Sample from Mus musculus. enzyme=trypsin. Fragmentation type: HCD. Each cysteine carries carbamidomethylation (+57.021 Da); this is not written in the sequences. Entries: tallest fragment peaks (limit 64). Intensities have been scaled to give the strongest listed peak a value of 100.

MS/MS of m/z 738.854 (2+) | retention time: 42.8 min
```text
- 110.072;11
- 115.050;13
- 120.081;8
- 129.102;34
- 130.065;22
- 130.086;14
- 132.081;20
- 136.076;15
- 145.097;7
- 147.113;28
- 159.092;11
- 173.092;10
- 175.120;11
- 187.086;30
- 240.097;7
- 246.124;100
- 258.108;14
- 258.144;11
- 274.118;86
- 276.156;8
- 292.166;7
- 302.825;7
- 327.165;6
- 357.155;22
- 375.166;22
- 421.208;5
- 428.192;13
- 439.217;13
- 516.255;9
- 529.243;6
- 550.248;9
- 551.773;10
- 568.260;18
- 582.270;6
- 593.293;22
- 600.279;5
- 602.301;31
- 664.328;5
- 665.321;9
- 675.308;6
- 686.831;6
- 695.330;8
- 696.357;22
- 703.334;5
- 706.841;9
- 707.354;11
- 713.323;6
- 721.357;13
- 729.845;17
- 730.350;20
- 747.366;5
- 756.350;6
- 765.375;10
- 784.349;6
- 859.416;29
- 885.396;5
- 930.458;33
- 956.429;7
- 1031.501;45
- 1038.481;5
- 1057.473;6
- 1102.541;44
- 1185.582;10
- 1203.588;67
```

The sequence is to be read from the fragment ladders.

The precursor ion (m/z 738.854, charge 2+) has a neutral mass of 1475.693 Da.

Start at 19.018 (water plus a proton) and follow the y series from the C-terminus:
y1 147.113: +128.095 = K
y2 276.156: +129.043 = E
y3 439.217: +163.061 = Y
y4 568.260: +129.043 = E
y5 696.357: +128.097 = K
y6 859.416: +163.059 = Y
y7 930.458: +71.042 = A
y8 1031.501: +101.043 = T
y9 1102.541: +71.040 = A
y10 1203.588: +101.047 = T
Last y -> MH+ (whole peptide): 273.11 = tentatively C(+57.02) + L/I, or S + W, order unknown

Series: b; read from: N-terminus; start: a proton (1.007):
b2 274.118: +273.111 = tentatively C(+57.02) + L/I, or S + W, order unknown
b3 375.166: +101.048 = T
b ion 1038.481: +663.315 = residues not identified by this step
Final b -> MH+ less water: 420.21 = residues not identified by this step

Together the steps give <gap 273.111>TATAYKEYEK, with each open stretch written as its mass.

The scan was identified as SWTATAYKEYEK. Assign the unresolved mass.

SW weighs 273.111, for the gap of 273.111.
Peptide mass: 1475.693 Da (calculated).

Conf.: near certain, 99%
Assignments: 147.113 [y1], 276.156 [y2], 439.217 [y3], 568.260 [y4], 696.357 [y5], 859.416 [y6], 930.458 [y7], 1031.501 [y8], 516.255 [y8²⁺], 1102.541 [y9], 551.773 [y9²⁺], 1203.588 [y10], 602.301 [y10²⁺], 695.330 [y11²⁺], 274.118 [b2], 375.166 [b3], 1038.481 [b9], 129.102 [y1-H2O], 130.086 [y1-NH3], 258.144 [y2-H2O], 421.208 [y3-H2O], 550.248 [y4-H2O], 1185.582 [y10-H2O], 593.293 [y10-H2O²⁺], 357.155 [b3-H2O], 428.192 [b4-H2O], 529.243 [b5-H2O], 600.279 [b6-H2O], 246.124 [a2], 729.845 [precursor-H2O²⁺], 145.097 [internal-TA-CO], 173.092 [internal-TA], 292.166 [internal-YK], 136.076 [immonium Y], 159.092 [immonium W], 730.350 [precursor-H2O²⁺+i]